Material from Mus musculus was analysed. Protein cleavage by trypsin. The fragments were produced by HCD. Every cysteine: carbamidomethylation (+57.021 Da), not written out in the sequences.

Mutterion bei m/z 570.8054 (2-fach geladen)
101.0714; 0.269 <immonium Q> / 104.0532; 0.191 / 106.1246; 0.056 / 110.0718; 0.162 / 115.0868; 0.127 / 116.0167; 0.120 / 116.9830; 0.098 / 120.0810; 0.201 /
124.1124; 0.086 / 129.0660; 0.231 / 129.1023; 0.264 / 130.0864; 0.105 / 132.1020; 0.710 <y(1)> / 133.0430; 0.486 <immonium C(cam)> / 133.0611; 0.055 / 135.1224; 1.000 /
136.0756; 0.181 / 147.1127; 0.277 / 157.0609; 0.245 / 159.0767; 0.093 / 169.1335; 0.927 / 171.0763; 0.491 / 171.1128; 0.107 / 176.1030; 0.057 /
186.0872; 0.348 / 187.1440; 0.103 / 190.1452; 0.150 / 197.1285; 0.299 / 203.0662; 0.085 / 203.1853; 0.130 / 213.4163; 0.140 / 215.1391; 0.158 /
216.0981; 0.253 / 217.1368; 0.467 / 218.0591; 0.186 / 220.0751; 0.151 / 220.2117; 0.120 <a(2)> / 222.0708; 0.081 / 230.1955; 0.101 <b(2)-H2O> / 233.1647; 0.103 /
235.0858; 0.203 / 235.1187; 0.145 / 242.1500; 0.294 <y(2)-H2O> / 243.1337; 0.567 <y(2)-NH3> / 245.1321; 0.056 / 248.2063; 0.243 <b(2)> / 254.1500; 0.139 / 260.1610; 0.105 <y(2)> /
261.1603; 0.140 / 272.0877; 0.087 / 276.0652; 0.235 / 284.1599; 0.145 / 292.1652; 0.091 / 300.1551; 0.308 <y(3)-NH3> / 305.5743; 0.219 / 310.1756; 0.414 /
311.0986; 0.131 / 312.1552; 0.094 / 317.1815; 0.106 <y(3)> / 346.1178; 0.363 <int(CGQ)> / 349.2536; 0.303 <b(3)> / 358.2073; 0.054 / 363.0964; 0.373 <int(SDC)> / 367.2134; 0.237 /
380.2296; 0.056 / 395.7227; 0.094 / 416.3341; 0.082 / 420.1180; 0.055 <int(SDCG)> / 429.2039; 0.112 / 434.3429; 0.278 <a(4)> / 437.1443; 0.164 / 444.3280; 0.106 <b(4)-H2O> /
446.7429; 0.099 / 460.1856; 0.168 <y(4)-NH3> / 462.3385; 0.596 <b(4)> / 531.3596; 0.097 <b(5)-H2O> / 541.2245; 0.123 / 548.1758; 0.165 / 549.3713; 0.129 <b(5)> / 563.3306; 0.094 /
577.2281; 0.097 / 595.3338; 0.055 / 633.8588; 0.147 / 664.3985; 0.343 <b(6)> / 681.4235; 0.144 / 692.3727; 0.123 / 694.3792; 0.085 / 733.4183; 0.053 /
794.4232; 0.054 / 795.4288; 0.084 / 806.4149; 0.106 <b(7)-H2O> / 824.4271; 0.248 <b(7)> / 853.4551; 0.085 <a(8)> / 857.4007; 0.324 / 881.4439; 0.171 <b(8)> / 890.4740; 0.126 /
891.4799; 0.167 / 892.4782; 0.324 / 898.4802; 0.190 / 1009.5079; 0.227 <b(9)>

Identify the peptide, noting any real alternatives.
K[Label:13C(6)]ITISDCGQL, very strong

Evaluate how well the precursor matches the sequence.
The error is +0.9 ppm, given a calculated m/z of 570.8049.

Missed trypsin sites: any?
No missed sites.

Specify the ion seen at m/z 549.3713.
Assignment for m/z 549.3713: b(5), i.e. the first 5 residues (KITIS), charge 1+.

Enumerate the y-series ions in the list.
y1, y2 and y3.